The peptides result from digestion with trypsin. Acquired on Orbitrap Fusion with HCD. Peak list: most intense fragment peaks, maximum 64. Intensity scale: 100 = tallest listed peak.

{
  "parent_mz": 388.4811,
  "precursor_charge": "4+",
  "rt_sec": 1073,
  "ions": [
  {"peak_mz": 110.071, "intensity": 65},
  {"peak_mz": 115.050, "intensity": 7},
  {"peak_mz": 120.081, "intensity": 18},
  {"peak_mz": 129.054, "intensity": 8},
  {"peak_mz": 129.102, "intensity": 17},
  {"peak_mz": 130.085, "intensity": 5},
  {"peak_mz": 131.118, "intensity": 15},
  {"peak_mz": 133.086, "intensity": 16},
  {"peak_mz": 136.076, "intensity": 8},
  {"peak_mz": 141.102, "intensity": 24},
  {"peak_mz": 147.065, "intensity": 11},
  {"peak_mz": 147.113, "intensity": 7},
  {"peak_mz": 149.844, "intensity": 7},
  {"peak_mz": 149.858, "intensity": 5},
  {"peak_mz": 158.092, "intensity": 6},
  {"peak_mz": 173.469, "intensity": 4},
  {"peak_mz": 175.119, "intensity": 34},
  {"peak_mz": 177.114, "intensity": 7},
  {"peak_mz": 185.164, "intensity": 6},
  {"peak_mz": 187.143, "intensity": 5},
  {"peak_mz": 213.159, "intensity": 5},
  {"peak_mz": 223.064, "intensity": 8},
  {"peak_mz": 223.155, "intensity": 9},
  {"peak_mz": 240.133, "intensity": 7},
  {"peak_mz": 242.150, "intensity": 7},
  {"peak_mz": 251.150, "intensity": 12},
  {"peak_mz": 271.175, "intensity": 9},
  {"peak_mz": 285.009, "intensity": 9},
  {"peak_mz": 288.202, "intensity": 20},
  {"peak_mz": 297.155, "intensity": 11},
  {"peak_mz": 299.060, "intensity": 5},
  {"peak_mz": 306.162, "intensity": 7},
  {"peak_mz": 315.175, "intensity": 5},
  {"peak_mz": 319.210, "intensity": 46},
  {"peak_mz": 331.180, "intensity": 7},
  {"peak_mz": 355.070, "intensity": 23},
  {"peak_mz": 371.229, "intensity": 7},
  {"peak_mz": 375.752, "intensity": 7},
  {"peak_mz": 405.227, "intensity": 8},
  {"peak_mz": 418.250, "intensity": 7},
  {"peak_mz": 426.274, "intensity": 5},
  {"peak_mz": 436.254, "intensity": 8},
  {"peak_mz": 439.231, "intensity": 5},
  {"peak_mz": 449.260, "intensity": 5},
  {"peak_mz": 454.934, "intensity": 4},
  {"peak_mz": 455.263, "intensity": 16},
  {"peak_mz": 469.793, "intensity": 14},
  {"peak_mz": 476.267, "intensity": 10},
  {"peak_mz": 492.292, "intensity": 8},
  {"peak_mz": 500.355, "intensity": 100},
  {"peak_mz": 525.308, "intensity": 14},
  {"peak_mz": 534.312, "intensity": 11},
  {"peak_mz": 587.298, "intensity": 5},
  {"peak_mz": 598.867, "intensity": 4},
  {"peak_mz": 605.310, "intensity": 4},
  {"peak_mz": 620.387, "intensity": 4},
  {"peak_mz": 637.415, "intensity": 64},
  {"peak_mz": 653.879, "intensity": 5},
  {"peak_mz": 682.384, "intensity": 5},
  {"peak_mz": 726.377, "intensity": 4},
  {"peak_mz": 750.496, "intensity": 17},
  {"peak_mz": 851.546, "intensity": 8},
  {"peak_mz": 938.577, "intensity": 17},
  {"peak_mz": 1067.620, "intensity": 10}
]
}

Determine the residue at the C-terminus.
That is arginine (R).

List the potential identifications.
NIQKESTLHLVLR (0.99)

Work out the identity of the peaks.
110.07 Imm-H | 158.09 y1-NH3 | 175.12 y1 | 185.16 internal LV-CO | 213.16 internal LV | 223.16 internal LH-CO | 242.15 internal IQ | 251.15 internal LH | 271.18 y2-NH3 | 288.20 y2 | 319.21 y5^2 | 375.75 y6^2 | 426.27 y7^2 | 439.23 internal STLH | 469.79 y8^2 | 500.36 y4 | 525.31 y9-H2O^2 | 534.31 y9^2 | 620.39 y5-NH3 | 637.42 y5 | 653.88 y11-NH3^2 | 750.50 y6 | 851.55 y7 | 938.58 y8 | 1067.62 y9

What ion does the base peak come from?
The peak at m/z 500.355 is the ion y4, which here means the last 4 residues (LVLR), charge 1+.

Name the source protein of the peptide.
Ubiquitin-ribosomal protein eS31 fusion protein (Rps27a, P62983), residues 60 to 72; the same sequence is also encoded elsewhere (other genes: 6).